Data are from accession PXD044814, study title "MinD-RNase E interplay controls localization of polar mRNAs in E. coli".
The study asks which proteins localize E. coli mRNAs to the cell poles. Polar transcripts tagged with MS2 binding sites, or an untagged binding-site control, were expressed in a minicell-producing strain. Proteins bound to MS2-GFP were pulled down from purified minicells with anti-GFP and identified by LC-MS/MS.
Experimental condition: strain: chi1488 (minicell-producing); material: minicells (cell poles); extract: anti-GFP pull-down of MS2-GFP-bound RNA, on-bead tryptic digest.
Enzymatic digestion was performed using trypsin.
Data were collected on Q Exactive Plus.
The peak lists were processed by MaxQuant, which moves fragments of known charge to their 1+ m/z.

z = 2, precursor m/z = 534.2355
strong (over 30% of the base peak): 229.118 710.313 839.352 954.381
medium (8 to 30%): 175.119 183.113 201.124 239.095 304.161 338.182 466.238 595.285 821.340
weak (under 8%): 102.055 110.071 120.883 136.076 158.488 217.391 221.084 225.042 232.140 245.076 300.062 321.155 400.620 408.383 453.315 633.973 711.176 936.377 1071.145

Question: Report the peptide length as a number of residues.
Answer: It contains 8 residues.

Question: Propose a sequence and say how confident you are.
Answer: LDEDEQYR
ID confidence: 0.99

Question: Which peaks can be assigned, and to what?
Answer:
- 102.06: Imm-E
- 136.08: Imm-Y
- 175.12: y1
- 201.12: a2
- 229.12: b2
- 245.08: int. DE
- 321.16: y2-NH3
- 338.18: y2
- 466.24: y3
- 595.29: y4
- 710.31: y5
- 821.34: y6-H2O
- 839.35: y6
- 936.38: y7-H2O
- 954.38: y7

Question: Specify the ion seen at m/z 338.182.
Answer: m/z 338.182 is assigned as y2, that is, the last 2 residues (YR), charge 1+.

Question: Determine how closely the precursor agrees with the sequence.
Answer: Theory gives m/z 534.2356; the error is then -0.3 ppm.

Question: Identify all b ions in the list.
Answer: b2.